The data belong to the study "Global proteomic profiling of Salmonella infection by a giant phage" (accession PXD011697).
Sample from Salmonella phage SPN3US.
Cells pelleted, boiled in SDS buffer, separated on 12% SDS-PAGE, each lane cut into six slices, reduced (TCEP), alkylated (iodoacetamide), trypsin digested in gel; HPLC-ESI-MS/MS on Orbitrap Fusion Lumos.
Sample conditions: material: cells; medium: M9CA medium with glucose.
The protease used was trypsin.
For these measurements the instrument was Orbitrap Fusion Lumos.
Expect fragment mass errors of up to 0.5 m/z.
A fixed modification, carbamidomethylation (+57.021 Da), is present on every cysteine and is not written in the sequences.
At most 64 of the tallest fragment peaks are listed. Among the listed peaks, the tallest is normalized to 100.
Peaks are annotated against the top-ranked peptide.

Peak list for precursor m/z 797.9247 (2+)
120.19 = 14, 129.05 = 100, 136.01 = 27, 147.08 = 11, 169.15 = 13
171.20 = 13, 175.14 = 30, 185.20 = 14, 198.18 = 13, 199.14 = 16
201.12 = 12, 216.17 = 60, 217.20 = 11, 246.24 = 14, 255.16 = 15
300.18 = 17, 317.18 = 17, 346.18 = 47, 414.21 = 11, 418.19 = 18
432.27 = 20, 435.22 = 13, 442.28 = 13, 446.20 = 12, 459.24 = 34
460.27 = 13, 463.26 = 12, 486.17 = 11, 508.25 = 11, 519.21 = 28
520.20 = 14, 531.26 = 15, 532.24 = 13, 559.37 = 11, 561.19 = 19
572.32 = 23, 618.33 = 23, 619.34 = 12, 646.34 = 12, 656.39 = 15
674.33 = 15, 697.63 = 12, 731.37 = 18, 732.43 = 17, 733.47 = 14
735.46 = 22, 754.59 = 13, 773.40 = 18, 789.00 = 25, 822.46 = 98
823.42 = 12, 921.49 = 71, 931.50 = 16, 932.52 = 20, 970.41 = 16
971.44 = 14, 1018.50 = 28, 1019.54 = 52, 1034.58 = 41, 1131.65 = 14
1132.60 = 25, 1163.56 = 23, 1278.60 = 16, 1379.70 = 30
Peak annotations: {"136.01": "immonium Y", "175.14": "y1", "198.18": "b2-H2O", "199.14": "b2-NH3", "216.17": "b2", "300.18": "b3-NH3", "317.18": "b3", "346.18": "y3", "414.21": "b4-H2O", "432.27": "b4", "442.28": "y4-NH3", "459.24": "y4", "460.27": "y4 13C", "561.19": "b5", "572.32": "y5", "646.34": "a6", "656.39": "b6-H2O", "674.33": "b6", "735.46": "y6", "754.59": "y13++", "773.40": "b7", "789.00": "precursor-H2O++", "822.46": "y7", "823.42": "y7 13C", "921.49": "y8", "1034.58": "y9", "1163.56": "y10", "1278.60": "y11", "1379.70": "y12"}
Candidate: SKTDELVSYLIGNR
Certainty: very high, 99%
Mods: none
Molecular formula: C69H115N19O24
Theoretical neutral mass: 1593.8362 Da
Precursor mass error: -0.9 ppm
Share of listed intensity explained: 54%
Bond coverage: 12 of 13
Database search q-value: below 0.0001
Observed mass: 1593.835 Da